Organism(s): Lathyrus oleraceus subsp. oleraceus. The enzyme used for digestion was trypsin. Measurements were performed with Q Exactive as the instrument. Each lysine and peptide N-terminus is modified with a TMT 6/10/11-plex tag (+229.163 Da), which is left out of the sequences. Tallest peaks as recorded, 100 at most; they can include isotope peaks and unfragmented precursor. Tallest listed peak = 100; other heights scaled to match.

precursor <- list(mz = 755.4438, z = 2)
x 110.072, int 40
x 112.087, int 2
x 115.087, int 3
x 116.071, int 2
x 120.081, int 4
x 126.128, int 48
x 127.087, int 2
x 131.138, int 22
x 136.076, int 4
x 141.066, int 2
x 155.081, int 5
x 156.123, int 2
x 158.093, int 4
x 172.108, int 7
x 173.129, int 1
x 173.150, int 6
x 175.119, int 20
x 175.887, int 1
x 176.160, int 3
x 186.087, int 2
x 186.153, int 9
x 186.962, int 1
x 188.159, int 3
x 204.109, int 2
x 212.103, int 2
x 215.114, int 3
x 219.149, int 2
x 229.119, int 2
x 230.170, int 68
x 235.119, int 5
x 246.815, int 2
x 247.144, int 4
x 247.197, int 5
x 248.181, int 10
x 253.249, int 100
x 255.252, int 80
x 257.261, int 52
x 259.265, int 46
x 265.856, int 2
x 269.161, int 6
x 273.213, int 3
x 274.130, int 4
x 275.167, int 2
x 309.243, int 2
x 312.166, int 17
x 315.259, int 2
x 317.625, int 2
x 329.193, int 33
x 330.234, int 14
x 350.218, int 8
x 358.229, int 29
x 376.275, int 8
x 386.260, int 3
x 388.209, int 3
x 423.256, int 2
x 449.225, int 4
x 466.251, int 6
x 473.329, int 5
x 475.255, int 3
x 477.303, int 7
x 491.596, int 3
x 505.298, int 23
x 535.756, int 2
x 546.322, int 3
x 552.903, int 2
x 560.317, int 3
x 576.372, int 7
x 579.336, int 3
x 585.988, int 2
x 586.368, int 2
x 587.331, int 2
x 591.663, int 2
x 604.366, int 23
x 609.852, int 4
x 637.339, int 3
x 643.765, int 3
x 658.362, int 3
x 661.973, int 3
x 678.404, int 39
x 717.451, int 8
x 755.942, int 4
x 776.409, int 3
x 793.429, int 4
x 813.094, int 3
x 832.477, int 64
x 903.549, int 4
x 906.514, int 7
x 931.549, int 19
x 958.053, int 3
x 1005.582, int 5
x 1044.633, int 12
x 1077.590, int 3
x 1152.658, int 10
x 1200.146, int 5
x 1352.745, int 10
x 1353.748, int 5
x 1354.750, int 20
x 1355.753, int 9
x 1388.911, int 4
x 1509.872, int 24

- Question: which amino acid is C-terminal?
  R, arginine.

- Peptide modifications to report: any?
  Negative.

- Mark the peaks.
  175.119 y1 +R
329.193 y3 +PG
466.251 y4 +H
579.336 y5 +L
678.404 y6 +V
793.429 y7 +D
906.514 y8 +I
1005.582 y9 +V
1152.658 y10 +F
358.229 b1 +Q
505.298 b2 +F
604.366 b3 +V
717.451 b4 +I
832.477 b5 +D
931.549 b6 +V
1044.633 b7 +L
158.093 y1-NH3
215.114 y2-NH3
312.166 y3-NH3
449.225 y4-NH3
776.409 y7-NH3
330.234 a1
477.303 a2
576.372 a3
903.549 a6
1509.872 precursor
127.087 internal PG-CO
155.081 internal PG
219.149 internal FV-CO
229.119 internal ID
235.119 internal HP
247.144 internal FV
350.218 internal VLH
475.255 internal FVID
110.072 H immonium
112.087 R-NH3 immonium
120.081 F immonium
230.170 cleaved tag
126.128 reporter ion
131.138 reporter ion

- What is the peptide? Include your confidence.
  QFVIDVLHPGR (99%)

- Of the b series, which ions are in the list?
  b1, b2, b3, b4, b5, b6 and b7.

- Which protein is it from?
  40S ribosomal protein S24 (KIW84_063972, A0A9D4WAW9, Pisum sativum), residues 23 to 33.